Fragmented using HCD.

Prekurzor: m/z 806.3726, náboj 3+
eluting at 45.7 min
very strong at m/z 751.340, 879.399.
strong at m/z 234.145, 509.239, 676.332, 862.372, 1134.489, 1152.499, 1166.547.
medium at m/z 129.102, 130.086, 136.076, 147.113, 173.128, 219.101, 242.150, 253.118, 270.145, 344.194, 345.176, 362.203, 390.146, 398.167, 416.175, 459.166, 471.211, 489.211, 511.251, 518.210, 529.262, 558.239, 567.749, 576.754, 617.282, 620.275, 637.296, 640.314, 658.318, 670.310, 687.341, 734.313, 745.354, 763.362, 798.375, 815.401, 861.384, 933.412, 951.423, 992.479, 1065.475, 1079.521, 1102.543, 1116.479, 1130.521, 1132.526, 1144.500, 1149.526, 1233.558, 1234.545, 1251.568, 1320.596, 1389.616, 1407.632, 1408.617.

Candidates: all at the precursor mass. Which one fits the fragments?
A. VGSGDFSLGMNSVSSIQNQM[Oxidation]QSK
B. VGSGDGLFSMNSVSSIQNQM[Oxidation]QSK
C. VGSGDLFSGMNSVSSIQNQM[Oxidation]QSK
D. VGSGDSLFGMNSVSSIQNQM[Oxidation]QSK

C
Matched fragment ions of the b and y series: 16 for A, 15 for B, 18 for C and 16 for D.

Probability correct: 98%
Annotated peaks: 147.113 is y1 | 234.145 is y2 | 362.203 is y3 | 509.239 is y4 | 637.296 is y5 | 751.340 is y6 | 879.399 is y7 | 992.479 is y8 | 1079.521 is y9 | 1166.547 is y10 | 416.175 is b5 | 529.262 is b6 | 676.332 is b7 | 763.362 is b8 | 951.423 is b10 | 1065.475 is b11 | 1152.499 is b12 | 1251.568 is b13 | 130.086 is y1-NH3 | 344.194 is y3-H2O | 345.176 is y3-NH3 | 620.275 is y5-NH3 | 687.341 is y6-CH4SO | 734.313 is y6-NH3 | 815.401 is y7-CH4SO | 861.384 is y7-H2O | 862.372 is y7-NH3 | 1102.543 is y10-CH4SO | 1149.526 is y10-NH3 | 398.167 is b5-H2O | 511.251 is b6-H2O | 658.318 is b7-H2O | 745.354 is b8-H2O | 933.412 is b10-H2O | 1134.489 is b12-H2O | 1233.558 is b13-H2O | 1234.545 is b13-NH3 | 1320.596 is b14-H2O | 1407.632 is b15-H2O | 1408.617 is b15-NH3 | 129.102 is a2 | 242.150 is int IQ | 390.146 is int NQM[Oxidation]